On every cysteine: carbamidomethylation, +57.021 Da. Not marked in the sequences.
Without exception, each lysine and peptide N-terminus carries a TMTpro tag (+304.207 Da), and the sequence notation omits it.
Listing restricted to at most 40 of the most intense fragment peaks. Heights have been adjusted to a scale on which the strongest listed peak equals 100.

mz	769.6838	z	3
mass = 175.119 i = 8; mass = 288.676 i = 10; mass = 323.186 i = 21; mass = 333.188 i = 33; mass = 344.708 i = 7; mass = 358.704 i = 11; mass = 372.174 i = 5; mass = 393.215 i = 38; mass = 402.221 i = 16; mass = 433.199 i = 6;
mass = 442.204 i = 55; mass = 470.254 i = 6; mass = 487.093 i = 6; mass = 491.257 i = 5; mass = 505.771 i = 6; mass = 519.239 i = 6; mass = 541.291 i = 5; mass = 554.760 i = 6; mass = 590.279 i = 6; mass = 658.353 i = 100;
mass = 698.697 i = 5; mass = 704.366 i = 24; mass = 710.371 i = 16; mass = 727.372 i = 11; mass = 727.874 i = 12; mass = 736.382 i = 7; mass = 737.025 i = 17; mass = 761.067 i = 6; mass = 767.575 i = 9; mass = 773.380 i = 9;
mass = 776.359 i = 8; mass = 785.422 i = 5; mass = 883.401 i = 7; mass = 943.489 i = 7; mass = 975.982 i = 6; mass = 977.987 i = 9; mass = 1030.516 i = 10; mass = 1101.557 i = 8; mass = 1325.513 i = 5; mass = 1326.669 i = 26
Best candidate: RDS(+79.97)AS(+79.97)PGAASGLDPLDSAR [near certain]
PTMs: phosphorylation on S3 and phosphorylation on S5; Chemical formula: C82[13C]7H150N26[15N]2O39P2; Precursor error: +1.3 ppm; Matched intensity: 63%; Bond coverage: 10 of 18; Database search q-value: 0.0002; Protein's organism: Mus musculus; Observed mass: 2306.030 Da; Order taken from the database: R1-D2, A4-S5, P6-A8, G11-L12, P14-D16, S17-A18
Explained peaks: 175.119: y1; 288.676: b2(2+); 323.186: b3-H3PO4(2+); 333.188: y3; 358.704: b4-H3PO4(2+); 372.174: b3(2+); 442.204: b5-H3PO4(2+); 519.239: b7-H3PO4(2+); 554.760: b8-H3PO4(2+); 590.279: b9-H3PO4(2+); 658.353: y6; 737.025: precursor-H3PO4(3+); 773.380: y7; 776.359: b13-H3PO4(2+); 883.401: b5-H3PO4; 943.489: y9; 1030.516: y10; 1101.557: y11; 1326.669: y14

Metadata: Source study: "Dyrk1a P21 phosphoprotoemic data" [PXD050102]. Sample source (organism): Mus musculus. Experimental condition: material: whole brain; time: postnatal day 21; extract: phosphopeptide immunoaffinity enrichment. The protease here was trypsin. The spectra come from Orbitrap Fusion, and fragmentation was by HCD.